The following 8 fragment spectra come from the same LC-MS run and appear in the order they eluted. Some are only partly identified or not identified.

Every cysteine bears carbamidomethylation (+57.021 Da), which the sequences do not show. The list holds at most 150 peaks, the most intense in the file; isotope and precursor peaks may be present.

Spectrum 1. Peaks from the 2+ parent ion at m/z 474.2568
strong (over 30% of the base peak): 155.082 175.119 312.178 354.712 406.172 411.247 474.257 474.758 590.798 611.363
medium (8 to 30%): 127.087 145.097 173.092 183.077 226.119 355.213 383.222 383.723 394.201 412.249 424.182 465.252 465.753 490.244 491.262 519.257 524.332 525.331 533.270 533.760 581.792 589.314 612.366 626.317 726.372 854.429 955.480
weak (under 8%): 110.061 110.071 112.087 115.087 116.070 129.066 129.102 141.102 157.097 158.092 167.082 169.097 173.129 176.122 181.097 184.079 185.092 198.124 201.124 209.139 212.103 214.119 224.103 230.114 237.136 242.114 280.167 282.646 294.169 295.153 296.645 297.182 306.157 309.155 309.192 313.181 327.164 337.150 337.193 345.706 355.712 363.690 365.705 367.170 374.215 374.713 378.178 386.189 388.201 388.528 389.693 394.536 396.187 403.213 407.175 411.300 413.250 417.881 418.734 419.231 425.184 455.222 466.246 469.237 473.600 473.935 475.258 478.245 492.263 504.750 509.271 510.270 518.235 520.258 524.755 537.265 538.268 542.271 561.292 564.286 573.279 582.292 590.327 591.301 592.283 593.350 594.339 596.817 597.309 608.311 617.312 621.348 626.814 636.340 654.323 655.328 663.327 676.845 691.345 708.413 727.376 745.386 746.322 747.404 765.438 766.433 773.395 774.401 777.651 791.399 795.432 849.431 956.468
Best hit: unassigned
Part of the spectrum fits: ATAPQTQHVSPMR, charge 3, m/z 475.24; its peaks: b(2) 173.092, y(1) 175.119, y(2) 306.157, y(3) 403.213, b(5) 469.237, y(4) 490.244, y(5) 589.314, y(6) 726.372, y(7) 854.429, y(8) 955.480

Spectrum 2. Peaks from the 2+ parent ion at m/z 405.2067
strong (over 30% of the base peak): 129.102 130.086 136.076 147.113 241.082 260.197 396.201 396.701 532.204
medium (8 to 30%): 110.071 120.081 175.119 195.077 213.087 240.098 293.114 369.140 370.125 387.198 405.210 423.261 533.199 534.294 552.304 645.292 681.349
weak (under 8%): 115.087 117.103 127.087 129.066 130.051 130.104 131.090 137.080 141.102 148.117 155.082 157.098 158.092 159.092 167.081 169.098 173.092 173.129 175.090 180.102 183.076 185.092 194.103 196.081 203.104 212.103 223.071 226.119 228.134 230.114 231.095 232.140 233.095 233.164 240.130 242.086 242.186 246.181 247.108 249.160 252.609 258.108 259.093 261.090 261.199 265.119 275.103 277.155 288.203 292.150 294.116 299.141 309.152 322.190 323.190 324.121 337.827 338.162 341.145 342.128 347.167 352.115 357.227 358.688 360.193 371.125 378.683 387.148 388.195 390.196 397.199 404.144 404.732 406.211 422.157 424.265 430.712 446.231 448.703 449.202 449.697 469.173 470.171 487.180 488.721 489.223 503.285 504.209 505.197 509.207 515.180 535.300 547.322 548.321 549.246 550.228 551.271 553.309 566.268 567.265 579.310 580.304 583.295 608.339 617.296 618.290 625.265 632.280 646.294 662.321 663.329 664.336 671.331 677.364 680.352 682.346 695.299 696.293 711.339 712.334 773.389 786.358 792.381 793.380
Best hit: no reliable match

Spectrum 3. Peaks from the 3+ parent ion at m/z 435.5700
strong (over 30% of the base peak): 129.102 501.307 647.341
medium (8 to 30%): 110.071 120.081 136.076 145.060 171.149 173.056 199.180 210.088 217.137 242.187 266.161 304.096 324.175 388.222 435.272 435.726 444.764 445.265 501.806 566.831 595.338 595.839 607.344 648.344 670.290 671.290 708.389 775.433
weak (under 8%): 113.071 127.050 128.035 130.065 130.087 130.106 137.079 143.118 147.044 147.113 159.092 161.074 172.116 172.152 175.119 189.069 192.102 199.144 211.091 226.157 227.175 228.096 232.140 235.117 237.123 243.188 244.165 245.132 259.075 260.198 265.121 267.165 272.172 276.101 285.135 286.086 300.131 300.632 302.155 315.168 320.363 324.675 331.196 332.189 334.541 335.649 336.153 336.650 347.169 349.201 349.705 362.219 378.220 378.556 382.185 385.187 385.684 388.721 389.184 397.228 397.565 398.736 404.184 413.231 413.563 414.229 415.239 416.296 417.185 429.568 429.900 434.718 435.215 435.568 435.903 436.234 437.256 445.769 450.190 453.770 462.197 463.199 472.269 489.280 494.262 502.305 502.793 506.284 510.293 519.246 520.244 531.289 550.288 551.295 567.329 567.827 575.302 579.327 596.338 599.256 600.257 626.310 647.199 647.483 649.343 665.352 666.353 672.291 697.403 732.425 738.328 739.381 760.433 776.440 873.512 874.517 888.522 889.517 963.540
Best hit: unidentified

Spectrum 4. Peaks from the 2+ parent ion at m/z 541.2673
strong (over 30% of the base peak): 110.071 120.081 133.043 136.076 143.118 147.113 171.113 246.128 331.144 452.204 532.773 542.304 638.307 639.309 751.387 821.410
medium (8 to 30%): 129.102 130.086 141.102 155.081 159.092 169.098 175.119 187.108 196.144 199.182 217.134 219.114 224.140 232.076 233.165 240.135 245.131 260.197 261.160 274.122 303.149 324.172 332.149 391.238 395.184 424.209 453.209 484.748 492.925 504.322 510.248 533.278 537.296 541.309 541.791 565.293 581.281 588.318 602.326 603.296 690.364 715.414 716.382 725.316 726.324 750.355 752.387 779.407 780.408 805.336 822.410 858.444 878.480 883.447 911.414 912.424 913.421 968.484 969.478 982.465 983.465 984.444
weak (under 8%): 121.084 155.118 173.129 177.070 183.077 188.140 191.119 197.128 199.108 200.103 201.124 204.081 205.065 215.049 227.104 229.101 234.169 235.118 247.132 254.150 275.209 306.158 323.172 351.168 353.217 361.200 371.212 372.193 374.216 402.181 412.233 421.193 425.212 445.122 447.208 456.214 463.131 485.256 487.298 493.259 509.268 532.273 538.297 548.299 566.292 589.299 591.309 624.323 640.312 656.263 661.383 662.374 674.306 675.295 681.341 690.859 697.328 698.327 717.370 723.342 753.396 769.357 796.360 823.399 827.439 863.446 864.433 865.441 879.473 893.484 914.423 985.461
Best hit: no reliable match

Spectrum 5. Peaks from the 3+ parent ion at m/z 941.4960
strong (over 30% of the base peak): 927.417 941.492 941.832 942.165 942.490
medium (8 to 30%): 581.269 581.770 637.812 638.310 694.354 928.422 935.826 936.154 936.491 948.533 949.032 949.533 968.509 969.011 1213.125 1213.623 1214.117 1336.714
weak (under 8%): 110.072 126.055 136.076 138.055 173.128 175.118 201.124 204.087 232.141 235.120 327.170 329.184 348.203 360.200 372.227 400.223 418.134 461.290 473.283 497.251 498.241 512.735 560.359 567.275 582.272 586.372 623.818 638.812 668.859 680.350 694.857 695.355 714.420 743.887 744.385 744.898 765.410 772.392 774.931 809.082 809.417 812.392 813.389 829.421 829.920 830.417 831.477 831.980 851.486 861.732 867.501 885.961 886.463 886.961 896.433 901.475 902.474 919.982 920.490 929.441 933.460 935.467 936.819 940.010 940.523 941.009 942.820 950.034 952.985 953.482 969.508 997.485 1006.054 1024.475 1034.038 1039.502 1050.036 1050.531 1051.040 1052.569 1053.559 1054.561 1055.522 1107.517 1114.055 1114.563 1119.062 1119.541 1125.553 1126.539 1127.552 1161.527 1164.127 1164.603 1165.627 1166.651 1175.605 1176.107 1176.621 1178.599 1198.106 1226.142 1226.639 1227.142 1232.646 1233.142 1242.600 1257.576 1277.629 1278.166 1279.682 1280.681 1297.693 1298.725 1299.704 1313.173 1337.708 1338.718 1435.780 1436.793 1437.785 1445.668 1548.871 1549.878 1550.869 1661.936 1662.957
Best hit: RPQDISDDPHLIVGNISNHQLIQGR (confidence 0.99)
PTMs: none
Precursor mass error: +2.8 ppm
Bonds covered: 18 of 24
Order not fixed by the main ion series: R1-D4, I5-D7, S17-N18
Peak labels: {"110.072": "immonium H", "173.128": "internal IS-CO", "175.118": "y(1)", "201.124": "internal IS", "232.141": "y(2)", "235.120": "internal PH", "348.203": "internal PHL", "360.200": "y(3)", "461.290": "internal PHLI", "473.283": "y(4)", "497.251": "b(4)", "512.735": "b(9)²⁺", "560.359": "internal PHLIV", "581.269": "b(10)²⁺", "581.770": "b(10)²⁺ 13C", "582.272": "b(10)²⁺ 13C2", "586.372": "y(5)", "637.812": "b(11)²⁺", "638.310": "b(11)²⁺ 13C", "638.812": "b(11)²⁺ 13C2", "668.859": "y(12)²⁺", "694.354": "b(12)²⁺", "694.857": "b(12)²⁺ 13C", "695.355": "b(12)²⁺ 13C2", "714.420": "y(6)", "743.887": "b(13)²⁺", "744.385": "b(13)²⁺ 13C", "772.392": "b(14)²⁺", "774.931": "y(14)²⁺", "812.392": "b(7)", "813.389": "b(7) 13C", "829.421": "b(15)²⁺", "829.920": "b(15)²⁺ 13C", "830.417": "b(15)²⁺ 13C2", "831.477": "y(15)²⁺", "831.980": "y(15)²⁺ 13C", "851.486": "y(7)", "885.961": "b(16)²⁺", "886.463": "b(16)²⁺ 13C", "886.961": "b(16)²⁺ 13C2", "927.417": "b(8)", "928.422": "b(8) 13C", "935.826": "precursor-NH3³⁺", "936.154": "precursor-NH3³⁺ 13C", "936.491": "precursor-NH3³⁺ 13C2", "936.819": "precursor-NH3³⁺ 13C3", "941.492": "precursor³⁺", "941.832": "precursor³⁺ 13C", "942.165": "precursor³⁺ 13C2", "948.533": "y(17)²⁺", "949.032": "y(17)²⁺ 13C", "949.533": "y(17)²⁺ 13C2", "950.034": "y(17)²⁺ 13C3", "1006.054": "y(18)²⁺", "1024.475": "b(9)", "1052.569": "y(9)", "1119.062": "b(20)²⁺", "1161.527": "b(10)", "1165.627": "y(10)", "1175.605": "b(21)²⁺", "1176.107": "b(21)²⁺ 13C", "1257.576": "b(11)-NH3", "1279.682": "y(11)", "1280.681": "y(11) 13C", "1336.714": "y(12)", "1337.708": "y(12) 13C", "1338.718": "y(12) 13C2", "1435.780": "y(13)", "1436.793": "y(13) 13C", "1437.785": "y(13) 13C2", "1548.871": "y(14)", "1549.878": "y(14) 13C", "1550.869": "y(14) 13C2", "1661.936": "y(15)"}

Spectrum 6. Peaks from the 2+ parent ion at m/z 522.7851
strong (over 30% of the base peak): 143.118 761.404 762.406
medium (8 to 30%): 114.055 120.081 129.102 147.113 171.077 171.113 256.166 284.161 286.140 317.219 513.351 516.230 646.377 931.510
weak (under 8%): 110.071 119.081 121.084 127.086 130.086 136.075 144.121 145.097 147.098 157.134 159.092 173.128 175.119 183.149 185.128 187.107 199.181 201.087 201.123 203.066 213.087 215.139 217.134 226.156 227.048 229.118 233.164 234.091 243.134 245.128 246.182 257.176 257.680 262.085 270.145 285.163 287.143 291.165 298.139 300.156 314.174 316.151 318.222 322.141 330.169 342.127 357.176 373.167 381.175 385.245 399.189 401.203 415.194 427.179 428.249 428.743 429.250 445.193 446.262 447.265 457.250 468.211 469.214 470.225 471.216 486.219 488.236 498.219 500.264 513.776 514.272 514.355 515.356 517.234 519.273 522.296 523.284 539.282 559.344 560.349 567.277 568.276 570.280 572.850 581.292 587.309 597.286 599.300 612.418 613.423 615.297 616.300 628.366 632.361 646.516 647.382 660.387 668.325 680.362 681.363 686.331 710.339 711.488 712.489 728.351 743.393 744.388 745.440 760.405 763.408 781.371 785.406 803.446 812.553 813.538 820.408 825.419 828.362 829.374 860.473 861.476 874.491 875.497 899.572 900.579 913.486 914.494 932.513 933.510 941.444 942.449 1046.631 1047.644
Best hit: ELQDLEAVK (confidence 0.90)
PTMs: none
Precursor mass error: +5.5 ppm
Bonds covered: 6 of 8
Order not fixed by the main ion series: E1-L2, Q3-D4
Peak labels: {"129.102": "y(1)-H2O", "130.086": "y(1)-NH3", "147.113": "y(1)", "215.139": "a(2)", "243.134": "b(2)", "246.182": "y(2)", "317.219": "y(3)", "318.222": "y(3) 13C", "428.249": "y(4)-H2O", "429.250": "y(4)-H2O 13C", "446.262": "y(4)", "447.265": "y(4) 13C", "468.211": "b(4)-H2O", "469.214": "b(4)-H2O 13C", "486.219": "b(4)", "513.776": "precursor-H2O²⁺", "559.344": "y(5)", "560.349": "y(5) 13C", "581.292": "b(5)-H2O", "599.300": "b(5)", "710.339": "b(6)-H2O", "728.351": "b(6)", "781.371": "b(7)-H2O", "785.406": "y(7)-NH3"}

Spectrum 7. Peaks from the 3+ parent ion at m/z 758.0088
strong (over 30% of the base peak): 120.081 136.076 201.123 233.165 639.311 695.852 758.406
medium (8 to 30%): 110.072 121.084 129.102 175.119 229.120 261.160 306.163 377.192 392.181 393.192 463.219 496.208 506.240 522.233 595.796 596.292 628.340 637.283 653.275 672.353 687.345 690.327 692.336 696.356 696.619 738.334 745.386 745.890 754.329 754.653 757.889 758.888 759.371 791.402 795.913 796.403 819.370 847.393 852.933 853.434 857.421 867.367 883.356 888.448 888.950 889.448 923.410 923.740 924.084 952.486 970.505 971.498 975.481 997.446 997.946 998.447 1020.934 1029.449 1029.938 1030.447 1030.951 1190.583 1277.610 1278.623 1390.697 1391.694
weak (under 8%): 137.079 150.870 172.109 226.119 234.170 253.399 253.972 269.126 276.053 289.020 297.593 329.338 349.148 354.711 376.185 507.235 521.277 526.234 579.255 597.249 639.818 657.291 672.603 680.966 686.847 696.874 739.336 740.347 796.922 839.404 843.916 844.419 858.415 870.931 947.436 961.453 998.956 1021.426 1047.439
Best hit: unidentified

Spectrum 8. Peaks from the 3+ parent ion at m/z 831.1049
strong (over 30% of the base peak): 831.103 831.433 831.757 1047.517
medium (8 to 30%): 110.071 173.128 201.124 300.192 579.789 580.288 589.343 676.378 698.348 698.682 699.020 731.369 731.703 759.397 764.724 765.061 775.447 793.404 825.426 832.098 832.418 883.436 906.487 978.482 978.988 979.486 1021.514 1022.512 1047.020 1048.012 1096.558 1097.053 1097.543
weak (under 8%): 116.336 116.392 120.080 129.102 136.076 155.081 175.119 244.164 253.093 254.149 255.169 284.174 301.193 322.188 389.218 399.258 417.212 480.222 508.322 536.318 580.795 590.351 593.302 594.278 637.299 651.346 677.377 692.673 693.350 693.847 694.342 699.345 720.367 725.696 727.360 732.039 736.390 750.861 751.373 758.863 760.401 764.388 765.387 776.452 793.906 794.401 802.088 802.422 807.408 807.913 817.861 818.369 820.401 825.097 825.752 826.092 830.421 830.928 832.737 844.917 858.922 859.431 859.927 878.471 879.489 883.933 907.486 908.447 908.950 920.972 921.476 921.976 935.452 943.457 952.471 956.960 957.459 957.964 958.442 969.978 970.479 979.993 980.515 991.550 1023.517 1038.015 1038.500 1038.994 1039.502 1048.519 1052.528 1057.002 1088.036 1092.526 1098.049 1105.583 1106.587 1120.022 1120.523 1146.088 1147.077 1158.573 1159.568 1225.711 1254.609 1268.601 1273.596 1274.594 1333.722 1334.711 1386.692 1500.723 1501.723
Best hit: SLVVHDNLLNLDHDMVSPAVFR (confidence 0.90)
PTMs: none
Precursor mass error: +9.6 ppm
Bonds covered: 18 of 21
Order not fixed by the main ion series: N7-L8, P18-V20
Peak labels: {"110.071": "immonium H", "120.080": "immonium F", "173.128": "a(2)", "175.119": "y(1)", "201.124": "b(2)", "253.093": "internal HD", "300.192": "b(3)", "301.193": "b(3) 13C", "322.188": "y(2)", "399.258": "b(4)", "480.222": "internal HDNL", "508.322": "a(5)", "536.318": "b(5)", "579.789": "y(10)²⁺", "580.288": "y(10)²⁺ 13C", "580.795": "y(10)²⁺ 13C2", "589.343": "y(5)", "590.351": "y(5) 13C", "637.299": "y(11)²⁺", "651.346": "b(6)", "676.378": "y(6)", "677.377": "y(6) 13C", "693.847": "y(12)²⁺", "694.342": "y(12)²⁺ 13C", "731.369": "y(19)³⁺", "731.703": "y(19)³⁺ 13C", "732.039": "y(19)³⁺ 13C2", "750.861": "y(13)²⁺", "764.388": "y(20)³⁺", "764.724": "y(20)³⁺ 13C", "765.061": "y(20)³⁺ 13C2", "775.447": "y(7)", "776.452": "y(7) 13C", "793.404": "b(14)²⁺", "793.906": "b(14)²⁺ 13C", "794.401": "b(14)²⁺ 13C2", "802.088": "y(21)³⁺", "802.422": "y(21)³⁺ 13C", "807.408": "y(14)²⁺", "807.913": "y(14)²⁺ 13C", "825.097": "precursor-H2O³⁺", "825.426": "precursor-H2O³⁺ 13C", "858.922": "b(15)²⁺", "859.431": "b(15)²⁺ 13C", "859.927": "b(15)²⁺ 13C2", "878.471": "b(8)", "906.487": "y(8)", "907.486": "y(8) 13C", "908.447": "b(16)²⁺", "908.950": "b(16)²⁺ 13C", "920.972": "y(16)²⁺", "921.476": "y(16)²⁺ 13C", "921.976": "y(16)²⁺ 13C2", "943.457": "b(17)-NH3²⁺", "969.978": "y(17)-NH3²⁺", "970.479": "y(17)-NH3²⁺ 13C", "978.482": "y(17)²⁺", "978.988": "y(17)²⁺ 13C", "979.486": "y(17)²⁺ 13C2", "979.993": "y(17)²⁺ 13C3", "991.550": "b(9)", "1021.514": "y(9)", "1022.512": "y(9) 13C", "1023.517": "y(9) 13C2", "1038.015": "y(18)-H2O²⁺", "1038.500": "y(18)-NH3²⁺", "1038.994": "y(18)-NH3²⁺ 13C", "1039.502": "y(18)-NH3²⁺ 13C2", "1047.020": "y(18)²⁺", "1047.517": "y(18)²⁺ 13C", "1048.012": "y(18)²⁺ 13C2", "1048.519": "y(18)²⁺ 13C3", "1088.036": "y(19)-NH3²⁺", "1096.558": "y(19)²⁺", "1097.053": "y(19)²⁺ 13C", "1105.583": "b(10)", "1106.587": "b(10) 13C", "1146.088": "y(20)²⁺", "1158.573": "y(10)", "1159.568": "y(10) 13C", "1273.596": "y(11)", "1274.594": "y(11) 13C", "1333.722": "b(12)", "1386.692": "y(12)", "1500.723": "y(13)", "1501.723": "y(13) 13C"}

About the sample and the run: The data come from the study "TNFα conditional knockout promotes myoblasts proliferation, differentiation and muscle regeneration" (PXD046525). Taxonomy: Mus musculus. Experimental condition: material: primary myoblasts; genotype: floxed control (Tnf flox); time: 2 days differentiation; extract: nuclear protein fraction. The proteins were cleaved with trypsin. Fragment spectra were generated by HCD and measured on Orbitrap Exploris 480.